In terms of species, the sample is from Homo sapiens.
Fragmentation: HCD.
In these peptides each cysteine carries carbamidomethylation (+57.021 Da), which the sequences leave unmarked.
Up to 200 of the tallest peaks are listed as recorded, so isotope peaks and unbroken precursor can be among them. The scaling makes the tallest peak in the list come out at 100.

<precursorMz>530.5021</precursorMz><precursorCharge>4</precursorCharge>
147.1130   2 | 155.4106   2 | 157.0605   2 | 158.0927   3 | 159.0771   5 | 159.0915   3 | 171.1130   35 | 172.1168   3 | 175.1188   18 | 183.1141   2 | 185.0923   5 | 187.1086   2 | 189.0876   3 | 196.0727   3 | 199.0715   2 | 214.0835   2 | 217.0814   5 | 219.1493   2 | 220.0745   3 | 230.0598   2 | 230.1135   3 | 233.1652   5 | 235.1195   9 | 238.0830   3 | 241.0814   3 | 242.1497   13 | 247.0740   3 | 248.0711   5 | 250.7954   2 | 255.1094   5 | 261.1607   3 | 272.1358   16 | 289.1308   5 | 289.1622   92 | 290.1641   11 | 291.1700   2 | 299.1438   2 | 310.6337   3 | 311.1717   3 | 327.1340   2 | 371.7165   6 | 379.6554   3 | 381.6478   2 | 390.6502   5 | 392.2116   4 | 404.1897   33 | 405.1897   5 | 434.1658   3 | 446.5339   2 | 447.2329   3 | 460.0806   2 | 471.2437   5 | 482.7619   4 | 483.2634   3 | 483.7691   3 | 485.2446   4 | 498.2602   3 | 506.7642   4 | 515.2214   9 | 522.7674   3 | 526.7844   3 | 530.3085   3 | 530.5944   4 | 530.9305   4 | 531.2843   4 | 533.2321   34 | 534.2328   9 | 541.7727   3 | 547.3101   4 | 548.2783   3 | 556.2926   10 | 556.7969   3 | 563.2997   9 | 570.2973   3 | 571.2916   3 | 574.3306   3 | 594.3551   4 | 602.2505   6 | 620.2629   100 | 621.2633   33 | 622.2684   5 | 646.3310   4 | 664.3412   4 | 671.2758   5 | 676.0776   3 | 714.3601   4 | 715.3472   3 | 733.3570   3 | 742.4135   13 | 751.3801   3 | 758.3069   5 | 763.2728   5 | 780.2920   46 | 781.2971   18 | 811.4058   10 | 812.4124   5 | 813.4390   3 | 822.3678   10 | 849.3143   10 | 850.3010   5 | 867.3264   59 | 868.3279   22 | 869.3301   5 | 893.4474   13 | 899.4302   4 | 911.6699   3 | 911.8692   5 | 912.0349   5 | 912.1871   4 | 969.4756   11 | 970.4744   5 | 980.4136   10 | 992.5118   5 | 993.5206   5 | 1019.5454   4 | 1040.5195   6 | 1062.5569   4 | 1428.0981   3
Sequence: VAASPHKDSVFLSCSEDNR
Certainty: 99%
Matched intensity: 73%
Cleavages seen: 13 of 18
Taxon: Homo sapiens
Observed mass: 2117.979 Da
Stretches of unproven order: V1-A2, S4-H6, K7-S9
Assigned peaks: {"158.0927": "y1-NH3+", "159.0771": "internal AS", "171.1130": "b2+", "172.1168": "b2+ isotope", "175.1188": "y1+", "185.0923": "internal SP", "187.1086": "internal SV", "189.0876": "internal SE-CO", "199.0715": "internal SE-H2O", "217.0814": "internal SE", "220.0745": "internal SC-CO", "230.0598": "internal SC-H2O", "230.1135": "internal AAS", "233.1652": "internal FL-CO", "235.1195": "internal PH", "242.1497": "b3+", "248.0711": "internal SC", "261.1607": "internal FL", "272.1358": "y2-NH3+", "289.1622": "y2+", "290.1641": "y2+ isotope", "291.1700": "y2+ 2nd isotope", "310.6337": "y5++", "311.1717": "b4-H2O+", "381.6478": "y6-H2O++", "390.6502": "y6++", "404.1897": "y3+", "405.1897": "y3+ isotope", "434.1658": "y7++", "447.2329": "b9++", "515.2214": "y4-H2O+", "533.2321": "y4+", "534.2328": "y4+ isotope", "563.2997": "b6+", "570.2973": "b11++", "602.2505": "y5-H2O+", "620.2629": "y5+", "621.2633": "y5+ isotope", "622.2684": "y5+ 2nd isotope", "664.3412": "internal PHKDSV", "763.2728": "y6-NH3+", "780.2920": "y6+", "781.2971": "y6+ isotope", "849.3143": "y7-H2O+", "850.3010": "y7-NH3+", "867.3264": "y7+", "868.3279": "y7+ isotope", "869.3301": "y7+ 2nd isotope", "893.4474": "b9+", "980.4136": "y8+", "992.5118": "b10+", "993.5206": "b10+ isotope"}